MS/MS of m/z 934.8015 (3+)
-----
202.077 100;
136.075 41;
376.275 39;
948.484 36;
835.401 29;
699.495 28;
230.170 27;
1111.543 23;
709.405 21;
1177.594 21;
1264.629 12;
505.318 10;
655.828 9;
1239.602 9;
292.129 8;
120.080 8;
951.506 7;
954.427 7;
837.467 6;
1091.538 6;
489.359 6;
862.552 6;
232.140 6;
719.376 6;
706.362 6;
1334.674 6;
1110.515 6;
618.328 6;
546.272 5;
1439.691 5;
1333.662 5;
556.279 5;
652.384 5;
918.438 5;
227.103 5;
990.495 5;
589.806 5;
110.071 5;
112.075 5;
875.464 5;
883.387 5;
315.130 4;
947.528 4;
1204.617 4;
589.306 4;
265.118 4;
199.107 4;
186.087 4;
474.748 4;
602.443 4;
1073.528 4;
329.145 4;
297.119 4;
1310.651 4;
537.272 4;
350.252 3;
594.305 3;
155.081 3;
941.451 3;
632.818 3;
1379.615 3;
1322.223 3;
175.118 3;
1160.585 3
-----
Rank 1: (tmt)-PSYEELYQAEVSPENQGFEK(tmt)
ID confidence: confident
Modified residues: a TMT 6/10/11-plex tag on the N-terminus and a TMT 6/10/11-plex tag on K20 | Theoretical neutral mass: 2801.3802 Da | Error: +0.9 ppm | Intensity explained: 54% | Bond coverage: 15 of 19 | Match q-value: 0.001 | Neutral mass: 2801.383 Da | Residues whose order the peaks leave open: P1-E4, P13-E14
Ions assigned: 136.08 imm(Y), 376.28 y1, 948.48 b6, 835.40 b5, 230.17 whole tag, 1111.54 b7, 709.41 y4, 1177.59 y8, 1264.63 y9, 505.32 y2, 1239.60 b8, 292.13 YQ internal, 120.08 imm(F), 951.51 y6, 837.47 y5, 706.36 b4, 1439.69 b10, 652.38 y3, 227.10 PE internal, 589.81 y8++ 13C, 589.31 y8++, 199.11 PE-CO internal, 186.09 QG internal, 329.15 QAE internal, 1310.65 b9, 632.82 y9++, 1160.59 y8-NH3

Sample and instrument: The specimen is from Chryseobacterium sp. P567. Recorded for this sample: strain: WX1; material: cells; time: 24 h; medium: doxycycline degradation medium. The sample was digested using trypsin. Acquisition: HCD on Orbitrap Exploris 480.